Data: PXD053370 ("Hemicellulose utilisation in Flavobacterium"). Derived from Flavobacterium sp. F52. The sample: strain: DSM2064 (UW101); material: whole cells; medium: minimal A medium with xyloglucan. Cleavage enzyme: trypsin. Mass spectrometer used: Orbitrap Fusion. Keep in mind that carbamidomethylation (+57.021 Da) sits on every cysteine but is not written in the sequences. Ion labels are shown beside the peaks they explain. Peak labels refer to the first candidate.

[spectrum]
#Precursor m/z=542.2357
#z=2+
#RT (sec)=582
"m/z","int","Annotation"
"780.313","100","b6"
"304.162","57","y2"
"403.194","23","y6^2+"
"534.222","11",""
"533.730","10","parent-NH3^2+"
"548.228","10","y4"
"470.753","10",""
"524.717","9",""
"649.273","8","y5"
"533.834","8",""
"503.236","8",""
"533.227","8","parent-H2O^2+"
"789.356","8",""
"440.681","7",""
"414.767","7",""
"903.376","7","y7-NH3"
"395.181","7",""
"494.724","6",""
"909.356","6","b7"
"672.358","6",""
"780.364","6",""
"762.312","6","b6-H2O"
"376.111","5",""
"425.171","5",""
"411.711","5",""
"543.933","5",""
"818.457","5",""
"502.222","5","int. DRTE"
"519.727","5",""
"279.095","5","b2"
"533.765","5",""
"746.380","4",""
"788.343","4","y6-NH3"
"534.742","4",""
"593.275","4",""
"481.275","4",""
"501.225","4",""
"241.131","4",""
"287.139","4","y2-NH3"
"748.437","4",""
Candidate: YDRTEDER
Match confidence: 99%
Close rivals: nothing close
Modifications: none | Calculated monoisotopic mass: 1082.4629 Da | Mass error: -5.6 ppm | Share of listed intensity explained: 62% | Backbone bonds with an ion: 5 of 7 | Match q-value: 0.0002 | From protein: DNA-directed RNA polymerase subunit beta (rpoB, A0A444W1D3) | Order not fixed by the main ion series: Y1-D2, E5-D6